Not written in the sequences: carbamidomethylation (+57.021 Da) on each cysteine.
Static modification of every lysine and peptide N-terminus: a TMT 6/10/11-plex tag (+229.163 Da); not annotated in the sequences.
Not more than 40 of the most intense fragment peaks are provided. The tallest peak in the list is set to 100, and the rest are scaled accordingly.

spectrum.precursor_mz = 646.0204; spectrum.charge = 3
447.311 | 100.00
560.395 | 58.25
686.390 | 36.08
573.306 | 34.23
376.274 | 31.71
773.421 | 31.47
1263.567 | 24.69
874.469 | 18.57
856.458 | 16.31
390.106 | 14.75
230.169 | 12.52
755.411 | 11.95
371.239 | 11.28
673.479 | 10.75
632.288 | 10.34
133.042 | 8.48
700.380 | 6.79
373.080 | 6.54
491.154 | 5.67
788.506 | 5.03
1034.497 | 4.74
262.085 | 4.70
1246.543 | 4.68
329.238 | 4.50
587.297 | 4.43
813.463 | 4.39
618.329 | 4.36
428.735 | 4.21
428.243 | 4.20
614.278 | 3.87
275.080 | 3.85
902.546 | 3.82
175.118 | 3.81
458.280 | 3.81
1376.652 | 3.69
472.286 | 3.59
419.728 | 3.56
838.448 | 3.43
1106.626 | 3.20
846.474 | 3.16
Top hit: VEDLSTCNDLIAK, near certain, 98%
Monoisotopic mass: 1935.0389 Da | Mass error: +0.3 ppm | Matched intensity: 85% | Protein's organism: Felis catus | Residues the ladder does not order: none
Peak annotations:
447.311 | 100.00 (y2)
560.395 | 58.25 (y3)
686.390 | 36.08 (b4)
573.306 | 34.23 (b3)
376.274 | 31.71 (y1)
773.421 | 31.47 (b5)
1263.567 | 24.69 (b9)
874.469 | 18.57 (b6)
856.458 | 16.31 (b6-H2O)
390.106 | 14.75 (int CND)
230.169 | 12.52 (intact tag)
755.411 | 11.95 (b5-H2O)
371.239 | 11.28 (unassigned)
673.479 | 10.75 (y4)
632.288 | 10.34 (unassigned)
133.042 | 8.48 (Imm-C(cam))
700.380 | 6.79 (unassigned)
373.080 | 6.54 (unassigned)
491.154 | 5.67 (int TCND)
788.506 | 5.03 (y5)
1034.497 | 4.74 (b7)
262.085 | 4.70 (int TC)
1246.543 | 4.68 (b9-NH3)
329.238 | 4.50 (b1)
587.297 | 4.43 (unassigned)
813.463 | 4.39 (unassigned)
618.329 | 4.36 (unassigned)
428.735 | 4.21 (unassigned)
428.243 | 4.20 (unassigned)
614.278 | 3.87 (unassigned)
275.080 | 3.85 (int CN)
902.546 | 3.82 (y6)
175.118 | 3.81 (unassigned)
458.280 | 3.81 (b2)
1376.652 | 3.69 (b10)
472.286 | 3.59 (unassigned)
419.728 | 3.56 (unassigned)
838.448 | 3.43 (unassigned)
1106.626 | 3.20 (unassigned)
846.474 | 3.16 (a6)
Probable co-eluting peptide: GDNALLPIGDLRPVTR (3+, m/z 646.04): y1 175.118, y4 472.286, b4 587.297, b5 700.380, b6 813.463

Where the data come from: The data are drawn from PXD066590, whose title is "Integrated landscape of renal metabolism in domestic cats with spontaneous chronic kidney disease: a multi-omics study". The material is from Felis catus. Sample details: material: kidney cortex. The protein sample was treated with trypsin for digestion. The instrument was Orbitrap Fusion Lumos.